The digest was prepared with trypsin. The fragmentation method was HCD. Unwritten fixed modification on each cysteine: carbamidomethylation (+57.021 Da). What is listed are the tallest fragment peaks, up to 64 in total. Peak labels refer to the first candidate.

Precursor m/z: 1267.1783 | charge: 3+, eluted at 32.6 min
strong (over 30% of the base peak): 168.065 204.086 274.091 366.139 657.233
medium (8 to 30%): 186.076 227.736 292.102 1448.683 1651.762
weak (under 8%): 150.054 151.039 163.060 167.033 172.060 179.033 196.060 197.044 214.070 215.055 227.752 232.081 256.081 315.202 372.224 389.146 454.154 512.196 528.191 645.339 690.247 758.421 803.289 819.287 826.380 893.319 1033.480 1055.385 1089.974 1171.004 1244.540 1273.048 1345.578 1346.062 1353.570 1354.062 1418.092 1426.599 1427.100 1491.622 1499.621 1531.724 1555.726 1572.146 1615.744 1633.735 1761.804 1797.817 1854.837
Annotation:
ion	m/z
oxonium HexNAc	204.086
oxonium HexHexNAc	366.139
oxonium HexNAc-2H2O	168.065
oxonium NeuAc-H2O	274.091
oxonium HexHexNAcNeuAc	657.233
oxonium HexNAc-H2O	186.076
oxonium NeuAc	292.102
Y1	1651.762
Y0	1448.683
Y1+Fuc	1797.817
oxonium Hex2HexNAc	528.191
y4	372.224
y6	645.339
y7	758.421
y9	1033.480
y3	315.202
oxonium HexHexNAcFuc	512.196
Y1^2+	826.380
Y4^2+	1089.974
int(LCD)	389.146
Y5^2+	1171.004
Y2	1854.837
Possible peptides: {"N[+2350.8304]STLCDLCIGPAK": "highly likely"}
Modifications: an N-glycan of composition HexNAc4Hex5Fuc1NeuAc2 on N1; Chemical formula: C149H247N23O86S2; Mass error: +0.7 ppm; Share of listed intensity explained: 80%; Cleavages seen: 5 of 12; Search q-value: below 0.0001; Precursor neutral mass: 3798.513 Da